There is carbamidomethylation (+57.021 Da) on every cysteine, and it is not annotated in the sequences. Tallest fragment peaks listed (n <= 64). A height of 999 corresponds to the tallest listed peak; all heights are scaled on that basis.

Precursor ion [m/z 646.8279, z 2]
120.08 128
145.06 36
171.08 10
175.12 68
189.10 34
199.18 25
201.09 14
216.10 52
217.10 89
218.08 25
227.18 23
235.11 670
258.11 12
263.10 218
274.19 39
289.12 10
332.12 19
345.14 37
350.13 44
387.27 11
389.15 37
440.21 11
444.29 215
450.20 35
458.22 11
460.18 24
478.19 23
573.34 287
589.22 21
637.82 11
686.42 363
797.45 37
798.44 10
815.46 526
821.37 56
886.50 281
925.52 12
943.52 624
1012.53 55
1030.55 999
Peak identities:
| m/z | ion |
|---|---|
| 175.12 | y1 +R |
| 274.19 | y2 +V |
| 387.27 | y3 +L |
| 444.29 | y4 +G |
| 573.34 | y5 +E |
| 686.42 | y6 +L |
| 815.46 | y7 +E |
| 886.50 | y8 +A |
| 943.52 | y9 +G |
| 1030.55 | y10 +S |
| 263.10 | b2 +N(+0.98)F |
| 350.13 | b3 +S |
| 478.19 | b5 +GA |
| 797.45 | y7-H2O |
| 798.44 | y7-NH3 |
| 925.52 | y9-H2O |
| 1012.53 | y10-H2O |
| 332.12 | b3-H2O |
| 389.15 | b4-H2O |
| 460.18 | b5-H2O |
| 589.22 | b6-H2O |
| 235.11 | a2 |
| 450.20 | a5 |
| 637.82 | precursor-H2O²⁺ |
| 145.06 | SG internal |
| 201.09 | AE internal |
| 216.10 | SGA internal |
| 258.11 | GAE internal |
| 345.14 | SGAE internal |
| 120.08 | F immonium |
Top hit: N(+0.98)FSGAELEGLVR (98%)
Chemical formula: C56H89N15O20
Intensity explained: 94%
Cleavages seen: 10 of 11
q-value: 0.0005
Observed mass: 1291.641 Da
Order not shown by the fragments: N1-F2

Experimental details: The study's record names Spodoptera frugiperda and Trichoplusia ni. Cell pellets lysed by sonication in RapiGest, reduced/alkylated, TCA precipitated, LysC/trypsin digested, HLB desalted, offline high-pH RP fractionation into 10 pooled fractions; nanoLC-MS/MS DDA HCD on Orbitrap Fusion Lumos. Experimental condition: strain: High Five; material: cells; extract: tryptic peptides, high pH reversed-phase prefractionated; method: MaxQuant Andromeda peak list, HCD FTMS. The proteins were cleaved with trypsin. Fragments with a clear isotope pattern were recalculated as singly charged ions.